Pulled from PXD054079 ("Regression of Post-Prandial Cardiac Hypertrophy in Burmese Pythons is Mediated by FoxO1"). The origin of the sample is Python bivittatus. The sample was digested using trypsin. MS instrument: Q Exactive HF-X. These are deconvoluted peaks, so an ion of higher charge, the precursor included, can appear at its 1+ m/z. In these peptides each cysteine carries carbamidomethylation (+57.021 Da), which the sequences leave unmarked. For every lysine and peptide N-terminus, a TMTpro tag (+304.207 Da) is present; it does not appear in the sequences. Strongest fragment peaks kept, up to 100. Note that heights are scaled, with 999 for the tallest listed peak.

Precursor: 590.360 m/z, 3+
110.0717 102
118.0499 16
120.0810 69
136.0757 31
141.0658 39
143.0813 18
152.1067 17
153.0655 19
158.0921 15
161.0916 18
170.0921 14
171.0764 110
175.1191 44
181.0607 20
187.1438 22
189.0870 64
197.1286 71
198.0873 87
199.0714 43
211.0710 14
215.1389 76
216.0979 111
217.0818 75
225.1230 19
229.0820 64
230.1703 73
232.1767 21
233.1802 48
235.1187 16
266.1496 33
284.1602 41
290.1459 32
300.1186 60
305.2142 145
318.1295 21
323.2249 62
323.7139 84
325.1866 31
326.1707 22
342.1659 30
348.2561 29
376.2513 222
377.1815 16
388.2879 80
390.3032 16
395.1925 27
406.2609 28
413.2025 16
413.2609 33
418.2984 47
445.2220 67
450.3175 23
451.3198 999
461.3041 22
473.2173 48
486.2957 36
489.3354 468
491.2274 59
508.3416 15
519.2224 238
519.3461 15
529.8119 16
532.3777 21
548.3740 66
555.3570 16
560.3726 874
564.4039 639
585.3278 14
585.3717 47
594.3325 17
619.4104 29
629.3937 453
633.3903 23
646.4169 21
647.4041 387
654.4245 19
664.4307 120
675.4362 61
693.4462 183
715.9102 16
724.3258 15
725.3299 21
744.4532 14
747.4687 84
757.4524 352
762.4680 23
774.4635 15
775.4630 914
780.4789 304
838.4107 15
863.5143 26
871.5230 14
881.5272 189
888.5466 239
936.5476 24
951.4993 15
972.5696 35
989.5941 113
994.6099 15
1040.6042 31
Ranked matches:
1. ALASQLTSELK - very high, 99%
Modified residues: only the fixed ones
Molecular formula: C66[13C]14H139N15[15N]4O24
Calculated monoisotopic mass: 1768.0591 Da
Cleavages seen: 10 of 10
Observed mass: 1768.058 Da
Peak annotations: y1 451.3198, b5 775.4630, b3 560.3726, y2 564.4039, b2 489.3354, b4-H2O 629.3937, b4 647.4041, b5-H2O 757.4524, y4 780.4789, b6 888.5466, b1 376.2513, y5 881.5272, y3 693.4462, cleaved tag 305.2142, b7 989.5941, int(SQ) 216.0979, int(TS-H2O) 171.0764, int(SQ-H2O) 198.0873, a5 747.4687, int(LT) 215.1389, int(SE) 217.0818, int(LT-H2O) 197.1286, int(TS) 189.0870, y3-H2O 675.4362, int(TSE-H2O) 300.1186, int(SE-H2O) 199.0714, b7-NH3 972.5696, a4 619.4104, a1 348.2561, y5-H2O 863.5143, y4-H2O 762.4680, int(LT-CO) 187.1438, int(TSE) 318.1295, a3 532.3777, int(TS-CO) 161.0916, y6 994.6099, b6-NH3 871.5230